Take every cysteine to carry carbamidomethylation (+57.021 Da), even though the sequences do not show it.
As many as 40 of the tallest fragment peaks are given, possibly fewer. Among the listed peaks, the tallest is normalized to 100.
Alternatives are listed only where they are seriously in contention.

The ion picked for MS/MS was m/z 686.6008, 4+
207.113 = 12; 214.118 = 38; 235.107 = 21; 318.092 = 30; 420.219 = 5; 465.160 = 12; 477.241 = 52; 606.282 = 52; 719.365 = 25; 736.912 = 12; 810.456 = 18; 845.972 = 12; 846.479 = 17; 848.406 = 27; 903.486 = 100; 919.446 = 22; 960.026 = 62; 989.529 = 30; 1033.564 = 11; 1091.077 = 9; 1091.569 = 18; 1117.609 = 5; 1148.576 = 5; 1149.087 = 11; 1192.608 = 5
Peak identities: y15++ = 903.486 | y16++ = 960.026 | b3 = 214.118 | int SDD = 318.092 | y8 = 989.529 | int FS = 235.107 | y13++ = 810.456 | y18++ 13C = 1091.569 | y14++ 13C = 846.479 | int FSDD = 465.160 | int FS-CO = 207.113 | y12++ = 736.912 | y14++ = 845.972 | y17++ = 1033.564 | y19++ 13C = 1149.087 | y18++ = 1091.077 | y9 = 1117.609 | y19++ = 1148.576
Proposed peptide: GGVFSDDFIDAFIELKSEEEIKVR - fairly high
Modifications: none; Elemental formula: C124H191N29O41; Intensity explained: 69%; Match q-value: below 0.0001; Protein's organism: Pseudomonas putida; Observed mass: 2742.374 Da

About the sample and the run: Sample species: Pseudomonas putida KT2440. Recorded for this sample: strain: PaW85 (KT2440 isogenic); material: whole cells; genotype: rluA deletion; medium: M9 glucose + casamino acids; time: mid-log phase. The proteins were cleaved with trypsin. Instrument = LTQ Orbitrap XL.